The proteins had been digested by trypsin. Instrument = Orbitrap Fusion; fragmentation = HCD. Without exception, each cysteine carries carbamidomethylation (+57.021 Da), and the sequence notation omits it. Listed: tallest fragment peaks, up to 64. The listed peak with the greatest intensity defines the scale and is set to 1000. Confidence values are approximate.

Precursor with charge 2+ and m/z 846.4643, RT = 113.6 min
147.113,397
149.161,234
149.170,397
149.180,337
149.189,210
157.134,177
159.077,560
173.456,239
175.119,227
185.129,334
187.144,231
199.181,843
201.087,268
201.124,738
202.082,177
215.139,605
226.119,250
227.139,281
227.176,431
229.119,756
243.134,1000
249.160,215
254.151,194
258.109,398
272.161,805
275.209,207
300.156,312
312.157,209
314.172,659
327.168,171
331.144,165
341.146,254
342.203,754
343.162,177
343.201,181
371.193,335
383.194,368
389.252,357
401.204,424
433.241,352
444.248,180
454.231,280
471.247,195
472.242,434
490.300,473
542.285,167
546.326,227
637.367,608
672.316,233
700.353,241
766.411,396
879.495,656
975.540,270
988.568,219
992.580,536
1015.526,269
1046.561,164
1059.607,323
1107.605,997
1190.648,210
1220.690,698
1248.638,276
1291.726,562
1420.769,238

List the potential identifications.
#1 SALEALDILEFTNKK, secure

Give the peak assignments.
ion	m/z
y1	147.113
internal-AL-CO	157.134
b2	159.077
internal-AL	185.129
internal-IL-CO	199.181
internal-EA	201.087
internal-LD-CO	201.124
internal-LE-CO	215.139
internal-IL	227.176
internal-LD	229.119
internal-LE	243.134
b3-H2O	254.151
b3	272.161
y2	275.209
internal-ALD	300.156
internal-ALE	314.172
internal-LDI	342.203
b4-H2O	383.194
y3	389.252
b4	401.204
a5	444.248
b5-H2O	454.231
internal-DILE	471.247
b5	472.242
y4	490.300
y5	637.367
b7	700.353
y6	766.411
y7	879.495
y8	992.580
y9	1107.605
y10	1220.690
y11	1291.726
y12	1420.769

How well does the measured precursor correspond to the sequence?
The theoretical value, m/z 846.4644, yields a relative error of -0.1 ppm.

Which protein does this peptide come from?
Large ribosomal subunit protein uL22 (rplV, Q8RIG0), residues 28 to 42.

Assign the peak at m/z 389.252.
m/z 389.252: y3, the last 3 residues (NKK), charge 1+.

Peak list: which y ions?
y1, y2, y3, y4, y5, y6, y7, y8, y9, y10, y11 and y12.